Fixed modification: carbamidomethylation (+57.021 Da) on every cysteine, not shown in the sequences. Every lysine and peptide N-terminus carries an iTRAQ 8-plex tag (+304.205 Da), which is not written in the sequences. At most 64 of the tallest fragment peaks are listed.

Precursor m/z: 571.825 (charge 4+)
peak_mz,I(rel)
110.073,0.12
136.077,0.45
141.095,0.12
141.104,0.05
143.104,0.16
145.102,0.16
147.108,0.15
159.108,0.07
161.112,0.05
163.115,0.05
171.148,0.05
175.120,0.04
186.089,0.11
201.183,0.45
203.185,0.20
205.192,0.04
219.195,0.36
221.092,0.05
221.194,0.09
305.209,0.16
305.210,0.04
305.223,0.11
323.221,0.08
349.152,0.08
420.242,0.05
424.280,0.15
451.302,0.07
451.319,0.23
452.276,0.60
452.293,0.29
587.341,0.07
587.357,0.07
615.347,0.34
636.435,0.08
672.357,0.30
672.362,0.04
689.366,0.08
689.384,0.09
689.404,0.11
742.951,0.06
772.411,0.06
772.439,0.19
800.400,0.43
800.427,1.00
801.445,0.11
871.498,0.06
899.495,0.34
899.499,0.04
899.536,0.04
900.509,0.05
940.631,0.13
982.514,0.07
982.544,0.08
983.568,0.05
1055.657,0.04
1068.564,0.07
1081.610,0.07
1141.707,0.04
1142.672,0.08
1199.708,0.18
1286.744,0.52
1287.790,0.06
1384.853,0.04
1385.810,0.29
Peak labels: 451.319: y1+ +K; 940.631: y3+ +GK; 1055.657: y4+ +D; 1142.672: y5+ +S; 1199.708: y6+ +G; 1286.744: y7+ +S; 1385.810: y8+ +V; 742.951: y9++ +V; 452.276: b1+ +F; 615.347: b2+ +Y; 672.362: b3+ +G; 800.427: b4+ +Q; 899.495: b5+ +V; 1068.564: b7-NH3+; 424.280: a1+; 587.357: a2+; 871.498: a5+; 221.092: YG internal; 136.077: immonium Y; 305.210: tag ion
Best candidate: FYGQVVSGSDGKK 0.99
Modified residues: only the fixed ones; Calculated mass: 2283.2991 Da; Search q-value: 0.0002; From protein: Alpha-1,4 glucan phosphorylase (Ahy_A10g047551, A0A445B2U3); Residues whose order the peaks leave open: G11-K12

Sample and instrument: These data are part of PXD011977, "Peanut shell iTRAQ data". Sample source (organism): Arachis hypogaea. Digestion of the proteins employed trypsin. MS used: TripleTOF 5600.